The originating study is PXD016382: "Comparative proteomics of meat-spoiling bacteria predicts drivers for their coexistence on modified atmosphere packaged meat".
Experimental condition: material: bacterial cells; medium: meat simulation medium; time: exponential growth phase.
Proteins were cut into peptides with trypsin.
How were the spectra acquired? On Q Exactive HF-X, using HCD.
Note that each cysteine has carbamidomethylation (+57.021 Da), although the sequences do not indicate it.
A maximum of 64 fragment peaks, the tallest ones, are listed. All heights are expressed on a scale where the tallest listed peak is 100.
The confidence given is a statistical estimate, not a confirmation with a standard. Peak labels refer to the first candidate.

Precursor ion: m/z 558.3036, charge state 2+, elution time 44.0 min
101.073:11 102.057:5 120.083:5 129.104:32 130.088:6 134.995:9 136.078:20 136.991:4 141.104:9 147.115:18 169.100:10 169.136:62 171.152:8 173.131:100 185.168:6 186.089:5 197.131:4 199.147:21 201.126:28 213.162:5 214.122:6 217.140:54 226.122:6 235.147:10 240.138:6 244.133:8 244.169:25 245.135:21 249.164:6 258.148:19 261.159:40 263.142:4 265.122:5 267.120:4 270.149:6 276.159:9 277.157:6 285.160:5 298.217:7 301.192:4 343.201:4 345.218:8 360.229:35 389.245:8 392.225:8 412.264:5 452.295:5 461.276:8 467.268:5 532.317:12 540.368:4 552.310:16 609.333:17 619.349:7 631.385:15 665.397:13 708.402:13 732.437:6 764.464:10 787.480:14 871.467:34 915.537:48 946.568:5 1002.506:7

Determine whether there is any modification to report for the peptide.
None.

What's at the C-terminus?
Lysine, symbol K.

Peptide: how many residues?
The peptide has 9 residues.

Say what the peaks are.
129.104 y1-H2O+, 130.088 y1-NH3+, 136.078 Imm-Y, 147.115 y1+, 217.140 a2+, 244.169 y2+, 245.135 b2+, 345.218 y3+, 609.333 y5+, 708.402 y6+, 871.467 y7+, 1002.506 y8+

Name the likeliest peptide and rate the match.
LMYVTYTPK (99%)

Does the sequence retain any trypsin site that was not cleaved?
Zero missed sites.

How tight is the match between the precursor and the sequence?
Taking 558.2939 as the calculated m/z, the error equals +17.4 ppm.

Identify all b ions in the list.
b2.

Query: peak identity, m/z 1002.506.
m/z 1002.506 represents y8+, namely the last 8 residues (MYVTYTPK), charge 1+.